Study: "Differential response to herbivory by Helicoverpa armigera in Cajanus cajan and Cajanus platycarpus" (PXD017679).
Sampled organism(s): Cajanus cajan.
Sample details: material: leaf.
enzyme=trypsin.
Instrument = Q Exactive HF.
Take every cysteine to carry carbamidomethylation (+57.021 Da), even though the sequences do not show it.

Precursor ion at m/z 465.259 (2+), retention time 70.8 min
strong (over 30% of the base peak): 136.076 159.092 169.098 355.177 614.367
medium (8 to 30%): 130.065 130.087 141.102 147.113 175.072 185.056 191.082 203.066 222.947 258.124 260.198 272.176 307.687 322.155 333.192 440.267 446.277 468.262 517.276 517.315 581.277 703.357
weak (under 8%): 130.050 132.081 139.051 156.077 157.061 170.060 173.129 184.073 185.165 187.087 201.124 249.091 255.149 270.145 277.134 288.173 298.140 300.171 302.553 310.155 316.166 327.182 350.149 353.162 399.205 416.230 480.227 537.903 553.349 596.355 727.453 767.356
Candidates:
- DSIPAWIK | 99%
Protein: Glycoside hydrolase family 13 N-terminal domain-containing protein (KK1_010330, A0A151TVK3); Protein positions: 288-295; Order not fixed by the main ion series: D1-S2
Ion assignments:
  130.09 y1-NH3
  141.10 internal-PA-CO
  147.11 y1
  159.09 immonium W
  169.10 internal-PA
  173.13 internal-SI-CO
  175.07 a2
  185.06 b2-H2O
  201.12 internal-SI
  203.07 b2
  258.12 internal-AW
  260.20 y2
  272.18 internal-WI-CO
  298.14 b3-H2O
  300.17 internal-WI
  307.69 y5²⁺
  355.18 internal-PAW
  446.28 y3
  468.26 internal-IPAW
  517.32 y4
  614.37 y5
  727.45 y6